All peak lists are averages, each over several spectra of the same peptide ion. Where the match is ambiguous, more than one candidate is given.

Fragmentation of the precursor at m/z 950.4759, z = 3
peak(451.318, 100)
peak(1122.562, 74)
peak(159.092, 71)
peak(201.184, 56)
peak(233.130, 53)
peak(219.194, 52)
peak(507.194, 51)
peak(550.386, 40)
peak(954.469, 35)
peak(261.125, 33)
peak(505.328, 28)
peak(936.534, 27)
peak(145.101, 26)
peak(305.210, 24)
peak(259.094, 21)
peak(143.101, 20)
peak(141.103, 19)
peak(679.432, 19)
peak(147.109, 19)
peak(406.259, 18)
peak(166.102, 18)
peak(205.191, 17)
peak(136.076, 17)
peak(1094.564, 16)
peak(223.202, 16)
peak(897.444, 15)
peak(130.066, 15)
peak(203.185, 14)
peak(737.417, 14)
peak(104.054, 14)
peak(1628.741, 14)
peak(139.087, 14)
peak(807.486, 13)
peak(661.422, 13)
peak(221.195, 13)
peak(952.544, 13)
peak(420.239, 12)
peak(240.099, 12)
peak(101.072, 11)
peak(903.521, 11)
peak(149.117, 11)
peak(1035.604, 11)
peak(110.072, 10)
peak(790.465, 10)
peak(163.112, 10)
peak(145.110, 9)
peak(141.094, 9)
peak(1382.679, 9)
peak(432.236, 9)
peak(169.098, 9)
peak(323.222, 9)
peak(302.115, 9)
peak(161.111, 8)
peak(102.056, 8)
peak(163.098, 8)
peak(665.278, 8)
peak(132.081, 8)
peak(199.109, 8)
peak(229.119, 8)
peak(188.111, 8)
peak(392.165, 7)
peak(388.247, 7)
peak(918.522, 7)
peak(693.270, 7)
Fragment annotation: imm(Q) 101.07; imm(E) 102.06; imm(M) 104.05; imm(Y) 136.08; int. PA-CO 141.10; imm(W) 159.09; int. PA 169.10; int. VE 229.12; int. PY-CO 233.13; int. PY 261.13; int. DW 302.12; cleaved tag 305.21; int. PYM 392.17; b1 406.26; y1 451.32; b2 505.33; int. PYMD 507.19; y2 550.39; y3-H2O 661.42; y3 679.43; int. PYMDW 693.27; b4 737.42; y4-NH3 790.47; y4 807.49; b5 897.44; y5-H2O 918.52; y5 936.53; b6 954.47; y6 1035.60; a8 1094.56; b8 1122.56; b10 1382.68; b12 1628.74
Candidate: [+304.2054]-TVMTC[+57.0215]GPAPYMDWVEQEVK[+304.2054] (confidence 99%)
Formula: C112[13C]14H197N29[15N]2O37S3; Calculated monoisotopic mass: 2848.4059 Da; Explained intensity: 63%; Bond coverage: 14 of 18; From protein: NADH oxidoreductase HCR (hcr, P75824); Species: Escherichia coli

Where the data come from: Biological source: Escherichia coli. Spectra were acquired by HCD fragmentation.